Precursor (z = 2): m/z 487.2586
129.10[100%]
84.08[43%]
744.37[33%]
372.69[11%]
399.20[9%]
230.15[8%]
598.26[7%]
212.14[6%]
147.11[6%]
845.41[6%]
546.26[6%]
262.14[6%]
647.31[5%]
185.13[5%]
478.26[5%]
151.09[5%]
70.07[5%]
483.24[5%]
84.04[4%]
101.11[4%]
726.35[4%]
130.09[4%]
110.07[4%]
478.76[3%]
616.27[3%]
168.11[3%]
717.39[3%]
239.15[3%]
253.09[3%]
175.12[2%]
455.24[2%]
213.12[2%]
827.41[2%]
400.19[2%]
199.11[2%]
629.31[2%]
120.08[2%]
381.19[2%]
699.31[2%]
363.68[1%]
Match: KTPTFHDK
How sure: 99%
Modified residues: none
Precursor error: -0.2 ppm
Matched intensity: 87%
Backbone bonds with an ion: 7 of 7
Protein: Cytochrome c oxidase subunit 7B, mitochondrial (Cox7b, P80431)
Observed mass: 972.503 Da
Residues the ladder does not order: none
Identified fragments:
y1 +K: 147.11
y2 +D: 262.14
y3 +H: 399.20
y4 +F: 546.26
y5 +T: 647.31
y6 +P: 744.37
y6(2+): 372.69
y7 +T: 845.41
b2 +KT: 230.15
b7: 827.41
y1-H2O: 129.10
y1-NH3: 130.09
y3-H2O: 381.19
y5-H2O: 629.31
y6-H2O: 726.35
y6-H2O(2+): 363.68
b2-H2O: 212.14
b2-NH3: 213.12
a1: 101.11
internal TP: 199.11
internal HD: 253.09
internal PTFH: 483.24
internal PTFHD: 598.26
imm(P): 70.07
imm(K-NH3): 84.08
imm(H): 110.07
imm(F): 120.08

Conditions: Organism of origin: Rattus norvegicus. The protease here was trypsin. These spectra were measured on Q Exactive HF.